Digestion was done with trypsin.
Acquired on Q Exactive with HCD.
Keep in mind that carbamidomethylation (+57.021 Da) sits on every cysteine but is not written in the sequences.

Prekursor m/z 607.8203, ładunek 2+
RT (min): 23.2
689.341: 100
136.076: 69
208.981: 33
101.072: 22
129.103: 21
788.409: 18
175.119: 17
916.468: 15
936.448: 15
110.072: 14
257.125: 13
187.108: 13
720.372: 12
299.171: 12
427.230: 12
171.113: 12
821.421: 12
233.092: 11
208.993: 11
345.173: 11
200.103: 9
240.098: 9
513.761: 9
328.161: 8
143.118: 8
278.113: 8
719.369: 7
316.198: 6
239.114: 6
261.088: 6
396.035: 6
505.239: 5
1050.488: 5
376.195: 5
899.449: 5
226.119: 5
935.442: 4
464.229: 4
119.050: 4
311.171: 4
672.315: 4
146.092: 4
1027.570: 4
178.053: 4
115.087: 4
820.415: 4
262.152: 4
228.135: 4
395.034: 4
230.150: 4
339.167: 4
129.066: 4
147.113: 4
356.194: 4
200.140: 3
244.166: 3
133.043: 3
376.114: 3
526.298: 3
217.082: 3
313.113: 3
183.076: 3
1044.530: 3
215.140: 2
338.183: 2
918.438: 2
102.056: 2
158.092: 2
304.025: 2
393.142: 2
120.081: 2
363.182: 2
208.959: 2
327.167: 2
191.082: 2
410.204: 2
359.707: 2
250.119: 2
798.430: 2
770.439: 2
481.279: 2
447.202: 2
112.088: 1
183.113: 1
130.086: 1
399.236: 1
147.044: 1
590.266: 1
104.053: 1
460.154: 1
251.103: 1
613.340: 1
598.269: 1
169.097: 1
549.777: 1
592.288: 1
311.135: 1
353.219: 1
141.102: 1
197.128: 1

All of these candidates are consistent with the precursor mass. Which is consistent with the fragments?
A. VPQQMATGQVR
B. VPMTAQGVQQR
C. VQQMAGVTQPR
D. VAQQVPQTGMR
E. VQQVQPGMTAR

The answer is D. The b and y ion matches total 2 for A, 2 for B, 3 for C, 13 for D and 3 for E.

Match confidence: near certain, 99%
Matched peaks: immonium Q 101.07, immonium M 104.05, immonium R-NH3 112.09, a2 143.12, y1-NH3 158.09, b2 171.11, y1 175.12, b3 299.17, int PQT 327.17, int AQQ 328.16, y6²⁺ 345.17, int QQV 356.19, y3 363.18, a4 399.24, b4-NH3 410.20, b4 427.23, y4-NH3 447.20, y4 464.23, y9-H2O²⁺ 513.76, b5 526.30, y10-NH3²⁺ 549.78, y5 592.29, y6-NH3 672.32, y6 689.34, y7 788.41, y8-NH3 899.45, y8 916.47, y9 1044.53
Likely also present: YNDTLTENSR/2 at m/z 606.78, with y2 262.15, b2 278.11, y3 376.20, b3 393.14, y4 505.24, y6 719.37, y7 820.42, y8 935.44